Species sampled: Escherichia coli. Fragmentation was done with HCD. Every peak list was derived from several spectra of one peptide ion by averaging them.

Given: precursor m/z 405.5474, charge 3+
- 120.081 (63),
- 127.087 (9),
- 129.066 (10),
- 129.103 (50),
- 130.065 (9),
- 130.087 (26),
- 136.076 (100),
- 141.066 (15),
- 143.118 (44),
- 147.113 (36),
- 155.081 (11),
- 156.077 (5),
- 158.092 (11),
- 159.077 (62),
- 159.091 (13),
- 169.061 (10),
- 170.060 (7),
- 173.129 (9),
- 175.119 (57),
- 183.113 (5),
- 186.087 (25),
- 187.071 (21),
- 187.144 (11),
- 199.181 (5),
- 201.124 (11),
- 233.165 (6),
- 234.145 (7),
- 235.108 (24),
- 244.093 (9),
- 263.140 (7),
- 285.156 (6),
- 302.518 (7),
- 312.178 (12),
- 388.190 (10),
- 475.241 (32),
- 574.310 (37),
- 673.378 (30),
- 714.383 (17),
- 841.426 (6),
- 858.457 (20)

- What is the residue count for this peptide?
  Residue count: 11.

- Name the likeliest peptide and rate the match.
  {"DAGIGQVVYHR": "99%"}

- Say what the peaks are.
  175.12 y1
312.18 y2
475.24 y3
574.31 y4
673.38 y5
858.46 y7
187.07 b2
244.09 b3
158.09 y1-NH3
841.43 y7-NH3
169.06 b2-H2O
159.08 a2
129.07 int. AG
186.09 int. GQ
263.14 int. VY
285.16 int. GQV
136.08 imm Y

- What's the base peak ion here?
  m/z 136.076 corresponds to imm Y, i.e. the immonium ion of tyrosine.

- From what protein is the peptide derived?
  3-keto-L-gulonate-6-phosphate decarboxylase UlaD (ulaD, P39304), residues 127 to 137.

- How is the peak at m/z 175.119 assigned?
  Peak m/z 175.119 -> y1: the last residue (R), charge 1+.